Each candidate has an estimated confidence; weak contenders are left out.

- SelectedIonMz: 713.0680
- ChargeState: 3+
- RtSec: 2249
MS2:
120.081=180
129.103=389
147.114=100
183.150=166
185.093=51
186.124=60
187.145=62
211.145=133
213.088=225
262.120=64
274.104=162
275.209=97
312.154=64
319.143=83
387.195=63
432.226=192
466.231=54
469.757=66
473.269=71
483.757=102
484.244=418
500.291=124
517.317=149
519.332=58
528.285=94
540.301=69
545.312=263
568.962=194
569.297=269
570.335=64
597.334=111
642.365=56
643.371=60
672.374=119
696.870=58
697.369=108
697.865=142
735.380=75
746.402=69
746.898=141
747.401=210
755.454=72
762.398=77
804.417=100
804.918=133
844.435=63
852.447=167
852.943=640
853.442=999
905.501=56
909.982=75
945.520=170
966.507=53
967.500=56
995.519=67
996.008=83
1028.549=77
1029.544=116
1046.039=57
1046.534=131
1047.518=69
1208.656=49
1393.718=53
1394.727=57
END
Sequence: TLETIRDHLLPLGFDIQR (60%)
Assigned peaks: y6 (735.380) | y8 (945.520) | y8^2+ (473.269) | b8 (966.507) | b8^2+ (483.757) | b9^2+ (540.301) | a2 (187.145) | immonium F (120.081)
Another precursor seems to contribute: LGFNIPLTGDIPDVGESSKNAAEMLKK, 4+, precursor 711.88. Ions: y1 (147.114) | y2 (275.209) | b4 (432.226) | y4 (519.332) | b5 (545.312) | b6 (642.365) | b7 (755.454) | b10 (1028.549)

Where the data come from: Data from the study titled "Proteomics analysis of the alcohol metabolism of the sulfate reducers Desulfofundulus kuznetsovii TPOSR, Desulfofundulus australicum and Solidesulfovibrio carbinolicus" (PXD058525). Recorded for this sample: material: cells; genotype: wild type; treatment: electron donor: methanol; dose: 20 mM; medium: sulfate basal medium with cobalt and vitamin B12; time: mid-exponential phase. Proteins were subjected to digestion with trypsin. Instrument = Orbitrap Exploris 480; fragmentation = HCD.